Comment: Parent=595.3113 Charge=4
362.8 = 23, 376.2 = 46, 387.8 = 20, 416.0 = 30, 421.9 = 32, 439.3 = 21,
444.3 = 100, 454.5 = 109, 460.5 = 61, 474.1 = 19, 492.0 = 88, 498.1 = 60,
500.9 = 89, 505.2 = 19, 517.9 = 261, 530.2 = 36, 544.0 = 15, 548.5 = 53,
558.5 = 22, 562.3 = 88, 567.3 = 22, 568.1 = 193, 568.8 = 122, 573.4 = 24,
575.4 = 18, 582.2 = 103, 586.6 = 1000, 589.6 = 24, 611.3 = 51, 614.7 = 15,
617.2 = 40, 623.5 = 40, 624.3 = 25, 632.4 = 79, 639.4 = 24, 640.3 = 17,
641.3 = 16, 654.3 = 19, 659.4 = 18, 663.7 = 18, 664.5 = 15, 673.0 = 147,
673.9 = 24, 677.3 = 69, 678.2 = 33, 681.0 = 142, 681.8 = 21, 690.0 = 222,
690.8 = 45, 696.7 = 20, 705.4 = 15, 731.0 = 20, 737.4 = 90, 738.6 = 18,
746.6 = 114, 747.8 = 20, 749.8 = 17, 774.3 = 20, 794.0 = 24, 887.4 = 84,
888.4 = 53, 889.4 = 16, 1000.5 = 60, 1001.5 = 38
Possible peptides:
- LGTEEFPLIDQTFYPNHK[+229.1629] (confident, 99%)
Modifications: a TMT 6/10/11-plex tag on K18 | Precursor error: +0.2 ppm | Backbone bonds with an ion: 7 of 17 | Species: Homo sapiens
Matched peaks:
y1: 376.2
y5^2 or b8^2: 444.3
b9^2: 500.9
y6^2: 517.9
b5: 530.2
y7^2: 568.8
b12^2: 673.0
b6: 677.3
b6 M+1: 678.2
y9-H2O^2: 681.0
y9^2: 690.0
b13-H2O^2 or y10-H2O^2: 737.4
y10^2 or b13^2: 746.6
b7: 774.3
b8 or y5: 887.4
b9: 1000.5
b9 M+1: 1001.5

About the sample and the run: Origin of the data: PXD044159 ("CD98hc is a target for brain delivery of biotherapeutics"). The sample was taken from Homo sapiens. The proteins underwent trypsin digestion. Tandem mass spectra were obtained on Orbitrap Fusion by means of CID fragmentation. Low-resolution MS/MS; allow 0.5 m/z on fragment masses.